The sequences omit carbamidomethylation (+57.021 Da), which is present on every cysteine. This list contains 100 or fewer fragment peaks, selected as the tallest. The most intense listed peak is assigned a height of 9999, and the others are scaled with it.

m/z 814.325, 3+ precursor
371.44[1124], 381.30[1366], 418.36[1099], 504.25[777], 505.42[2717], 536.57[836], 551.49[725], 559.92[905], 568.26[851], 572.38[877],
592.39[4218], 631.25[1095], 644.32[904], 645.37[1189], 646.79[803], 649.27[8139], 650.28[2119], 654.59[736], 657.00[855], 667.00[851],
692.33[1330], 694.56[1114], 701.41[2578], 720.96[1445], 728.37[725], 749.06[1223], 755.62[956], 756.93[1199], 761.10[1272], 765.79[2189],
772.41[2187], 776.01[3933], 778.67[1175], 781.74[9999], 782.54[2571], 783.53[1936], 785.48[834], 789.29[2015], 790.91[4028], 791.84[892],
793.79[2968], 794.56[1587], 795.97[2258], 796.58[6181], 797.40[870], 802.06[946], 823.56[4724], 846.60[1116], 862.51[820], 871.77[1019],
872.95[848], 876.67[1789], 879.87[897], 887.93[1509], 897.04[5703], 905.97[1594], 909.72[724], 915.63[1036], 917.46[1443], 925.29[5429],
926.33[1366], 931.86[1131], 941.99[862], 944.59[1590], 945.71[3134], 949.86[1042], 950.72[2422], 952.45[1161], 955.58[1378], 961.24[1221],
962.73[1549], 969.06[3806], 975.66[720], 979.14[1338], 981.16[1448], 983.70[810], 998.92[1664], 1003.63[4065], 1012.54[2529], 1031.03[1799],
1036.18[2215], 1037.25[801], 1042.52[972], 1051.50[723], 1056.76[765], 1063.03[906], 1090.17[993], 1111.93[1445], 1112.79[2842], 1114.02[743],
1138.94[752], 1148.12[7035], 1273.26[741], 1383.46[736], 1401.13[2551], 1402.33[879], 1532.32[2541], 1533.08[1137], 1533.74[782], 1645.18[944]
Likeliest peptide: VDGS[Phospho]ESEEETEEMIFGSSEAAK
Posterior probability: 60%
Other candidates: VDGSES[Phospho]EEETEEMIFGSSEAAK (30%); VDGSESEEET[Phospho]EEMIFGSSEAAK (10%)
The site of the modification is ambiguous.
Neutral mass: 2439.953 Da
Marked peaks (top candidate): y4 at 418.36 | y5 at 505.42 | b5 at 568.26 | y6 at 592.39 | y7-H2O at 631.25 | y7 at 649.27 | y7 isotope at 650.28 | b12 2+ at 701.41 | precursor-H3PO4 3+ at 781.74 | y8 at 796.58 | y8 isotope at 797.40 | b14 2+ at 823.56 | b15-H2O 2+ at 887.93 | b15 2+ at 897.04 | b16 2+ at 925.29 | b17 2+ at 969.06 | b18-H2O 2+ at 1003.63 | b18 2+ at 1012.54 | b21-H2O 2+ at 1138.94 | b21 2+ at 1148.12 | b12-H2O at 1383.46 | b13 at 1532.32

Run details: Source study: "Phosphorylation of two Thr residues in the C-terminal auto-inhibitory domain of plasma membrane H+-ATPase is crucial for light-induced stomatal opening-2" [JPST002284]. This sample is of Arabidopsis thaliana origin. Recorded for this sample: material: guard cell protoplasts; extract: phosphopeptide enrichment (HAMMOC titania). Enzymatic digestion was performed using trypsin. What were the spectra measured on? LTQ Orbitrap. Expect fragment mass errors of up to 0.5 m/z.